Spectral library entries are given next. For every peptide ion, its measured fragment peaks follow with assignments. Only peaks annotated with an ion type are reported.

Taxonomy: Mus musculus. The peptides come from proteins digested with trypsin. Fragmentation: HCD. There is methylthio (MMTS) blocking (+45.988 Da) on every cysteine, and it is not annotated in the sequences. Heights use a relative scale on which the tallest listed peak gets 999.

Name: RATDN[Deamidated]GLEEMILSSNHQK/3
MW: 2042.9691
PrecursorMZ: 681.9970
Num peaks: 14
147.113 227 y1
429.702 223 b8^2
494.222 252 b9^2
613.304 194 y5
616.270 302 b6
700.337 783 y6
729.351 373 b7
813.421 956 y7
858.392 422 b8
926.504 457 y8
987.437 999 b9
1057.546 193 y9
1118.476 861 b10
1231.561 346 b11
Confidence in the match: 0.90

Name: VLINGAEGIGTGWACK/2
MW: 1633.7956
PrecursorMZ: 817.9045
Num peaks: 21
147.113 148 y1
159.092 529 imm(W)
185.165 635 a2
213.160 999 b2
216.098 191 internal-GTG
228.134 198 internal-GIG
240.098 175 internal-GAE-H2O
258.109 341 internal-GAE
296.109 172 y2
367.146 220 y3
610.245 226 y5
711.293 192 y6
768.317 913 y7
881.398 159 y8
938.422 738 y9
1067.467 644 y10
1138.501 252 y11
1195.523 665 y12
1292.545 192 y13-NH3
1309.566 889 y13
1422.647 385 y14
Confidence in the match: 0.99

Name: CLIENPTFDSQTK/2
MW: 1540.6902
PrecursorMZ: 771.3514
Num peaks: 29
120.081 152 imm(F)
129.102 108 y1-H2O
147.113 101 y1
212.103 31 internal-NP
215.139 106 internal-IE-CO
227.175 34 internal-LI
235.093 472 a2
243.134 205 internal-IE
244.093 61 internal-EN
248.160 67 y2
263.088 656 b2
357.177 72 internal-IEN
376.172 142 b3
461.202 80 internal-PTFD
462.227 69 y8^2
463.250 175 y4
505.216 73 b4
578.278 134 y5
725.348 109 y6
826.389 94 y7
905.436 99 y8-H2O
906.419 35 y8-NH3
923.448 999 y8
1020.463 73 y9-NH3
1037.491 446 y9
1148.528 109 y10-H2O
1149.514 35 y10-NH3
1166.533 371 y10
1279.619 111 y11
Confidence in the match: 0.99

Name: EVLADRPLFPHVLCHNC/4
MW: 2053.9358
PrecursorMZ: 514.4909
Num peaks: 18
201.123 557 a2
211.108 150 b2-H2O
229.118 136 b2
265.031 159 y2-NH3
282.058 243 y2
324.192 165 b3-H2O
419.117 137 y3
507.693 160 y8^2
548.241 234 y13^3
568.114 127 y4
571.921 809 y14^3
572.255 999 y14^3 isotope
609.615 439 y15^3
609.950 586 y15^3 isotope
681.197 278 y5
780.266 277 y6
917.325 113 y7
1014.383 107 y8
Confidence in the match: 0.99

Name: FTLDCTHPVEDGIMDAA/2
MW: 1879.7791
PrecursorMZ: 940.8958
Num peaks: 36
159.077 225 internal-DA-CO
161.092 231 y2
187.071 380 internal-DA
219.080 84 internal-MD-CO
221.128 404 a2
231.112 174 b2-H2O
247.075 446 internal-MD
249.124 274 b2
276.119 117 y3
286.139 79 internal-DGI
302.098 100 internal-EDG
318.112 295 internal-MDA
326.171 76 internal-PVE
344.197 80 b3-H2O
360.157 65 internal-IMD
407.161 132 y4
441.199 77 internal-PVED
477.235 97 b4
498.220 81 internal-PVEDG
611.302 65 internal-PVEDGI
672.274 79 b12-H2O^2
681.281 105 b12^2
836.342 272 a7
846.324 170 b7-H2O
864.339 384 b7
1032.466 83 a9
1060.460 181 b9
1189.502 138 b10
1304.525 198 b11
1343.538 91 b12-H2O
1361.548 999 b12
1446.637 276 a13
1456.624 99 b13-H2O
1474.631 712 b13
1605.669 151 b14
1720.700 97 b15
Confidence in the match: 0.99